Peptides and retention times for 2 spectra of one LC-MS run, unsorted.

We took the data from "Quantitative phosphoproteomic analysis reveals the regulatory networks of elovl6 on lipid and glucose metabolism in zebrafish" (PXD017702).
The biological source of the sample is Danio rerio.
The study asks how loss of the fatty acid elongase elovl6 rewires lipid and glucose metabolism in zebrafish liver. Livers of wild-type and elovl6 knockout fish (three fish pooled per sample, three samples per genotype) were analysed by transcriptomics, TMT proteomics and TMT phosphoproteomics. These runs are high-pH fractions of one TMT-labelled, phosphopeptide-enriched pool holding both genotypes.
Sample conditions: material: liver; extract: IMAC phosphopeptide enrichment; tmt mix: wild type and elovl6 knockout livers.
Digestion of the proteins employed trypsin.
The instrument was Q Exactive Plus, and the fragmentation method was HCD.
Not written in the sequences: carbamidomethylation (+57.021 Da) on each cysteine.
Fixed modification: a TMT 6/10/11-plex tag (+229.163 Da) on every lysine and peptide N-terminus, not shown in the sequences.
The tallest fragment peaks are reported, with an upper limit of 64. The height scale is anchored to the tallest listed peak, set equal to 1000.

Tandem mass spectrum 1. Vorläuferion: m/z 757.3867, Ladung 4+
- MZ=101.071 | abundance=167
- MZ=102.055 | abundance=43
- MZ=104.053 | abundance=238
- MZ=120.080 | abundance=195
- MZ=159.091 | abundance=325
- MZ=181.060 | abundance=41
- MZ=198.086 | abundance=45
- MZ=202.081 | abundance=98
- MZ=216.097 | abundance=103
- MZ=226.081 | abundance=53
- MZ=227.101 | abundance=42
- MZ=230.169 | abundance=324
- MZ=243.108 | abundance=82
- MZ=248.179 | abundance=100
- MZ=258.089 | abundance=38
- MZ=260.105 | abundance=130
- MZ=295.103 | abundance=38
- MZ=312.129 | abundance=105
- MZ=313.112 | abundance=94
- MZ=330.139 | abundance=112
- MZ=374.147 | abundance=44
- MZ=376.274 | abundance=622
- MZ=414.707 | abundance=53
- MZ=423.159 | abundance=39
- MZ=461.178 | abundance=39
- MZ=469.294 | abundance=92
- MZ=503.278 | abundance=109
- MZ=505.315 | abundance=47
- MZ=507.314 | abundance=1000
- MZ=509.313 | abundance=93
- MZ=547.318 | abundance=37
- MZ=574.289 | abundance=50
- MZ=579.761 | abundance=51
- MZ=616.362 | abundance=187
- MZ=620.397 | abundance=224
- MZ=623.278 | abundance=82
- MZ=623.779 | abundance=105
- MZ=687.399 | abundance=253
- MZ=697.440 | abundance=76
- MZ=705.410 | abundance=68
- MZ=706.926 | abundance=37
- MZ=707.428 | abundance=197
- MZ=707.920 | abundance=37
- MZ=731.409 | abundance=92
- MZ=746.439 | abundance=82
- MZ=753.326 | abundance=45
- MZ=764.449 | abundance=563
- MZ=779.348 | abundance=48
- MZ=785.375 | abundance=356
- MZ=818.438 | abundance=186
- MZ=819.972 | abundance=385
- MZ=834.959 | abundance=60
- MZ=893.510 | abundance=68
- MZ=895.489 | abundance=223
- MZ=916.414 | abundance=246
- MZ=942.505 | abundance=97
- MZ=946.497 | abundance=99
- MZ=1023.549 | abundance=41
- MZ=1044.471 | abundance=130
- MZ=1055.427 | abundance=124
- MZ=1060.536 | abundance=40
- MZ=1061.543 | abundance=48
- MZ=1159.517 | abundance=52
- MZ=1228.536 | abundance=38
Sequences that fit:
1. LGS[+79.9663]PDM[+15.9949]EWFPEIKPNPEEK, confident
Ions assigned: 102.055: imm. E | 104.053: imm. M | 120.080: imm. F | 159.091: imm. W | 230.169: tag ion | 376.274: y(1)+ | 469.294: b(3)-H3PO4+ | 505.315: y(2)+ | 697.440: internal-PEIK | 706.926: y(8)++ | 731.409: y(4)+ | 779.348: b(5)+ | 819.972: y(10)++ | 893.510: y(11)++ | 942.505: y(6)+ | 1055.427: b(7)+
Retention time: 47.7 min

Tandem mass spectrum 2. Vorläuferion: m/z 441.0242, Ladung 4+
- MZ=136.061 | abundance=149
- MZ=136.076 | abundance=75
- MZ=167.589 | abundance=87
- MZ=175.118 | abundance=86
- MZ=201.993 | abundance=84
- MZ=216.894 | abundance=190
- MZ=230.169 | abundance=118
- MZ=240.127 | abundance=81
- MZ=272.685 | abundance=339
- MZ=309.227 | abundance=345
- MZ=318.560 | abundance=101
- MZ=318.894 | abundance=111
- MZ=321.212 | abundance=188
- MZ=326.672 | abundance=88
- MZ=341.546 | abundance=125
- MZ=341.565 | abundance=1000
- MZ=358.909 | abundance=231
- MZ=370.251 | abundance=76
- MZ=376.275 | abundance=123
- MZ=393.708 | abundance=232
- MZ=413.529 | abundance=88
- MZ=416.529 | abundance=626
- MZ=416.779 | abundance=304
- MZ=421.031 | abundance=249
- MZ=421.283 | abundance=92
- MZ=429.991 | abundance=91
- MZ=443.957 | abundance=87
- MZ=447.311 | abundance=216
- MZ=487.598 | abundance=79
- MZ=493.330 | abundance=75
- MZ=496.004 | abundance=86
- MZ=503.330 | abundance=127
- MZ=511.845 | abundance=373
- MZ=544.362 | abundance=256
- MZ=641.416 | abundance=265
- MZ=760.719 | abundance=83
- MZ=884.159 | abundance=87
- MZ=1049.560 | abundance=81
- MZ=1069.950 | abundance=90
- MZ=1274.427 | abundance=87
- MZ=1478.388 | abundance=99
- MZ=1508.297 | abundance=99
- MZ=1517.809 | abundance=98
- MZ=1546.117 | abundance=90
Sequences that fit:
1. KRPLS[+79.9663]PPAK, confident
Ions assigned: 230.169: tag ion | 272.685: y(3)++ | 318.560: b(4)+++ | 318.894: b(4)+++ 13C | 321.212: y(4)++ | 376.275: y(1)+ | 416.529: precursor-H3PO4++++ | 416.779: precursor-H3PO4++++ 13C | 447.311: y(2)+ | 511.845: b(5)-H3PO4++ | 544.362: y(3)+ | 641.416: y(4)+
Retention time: 23.5 min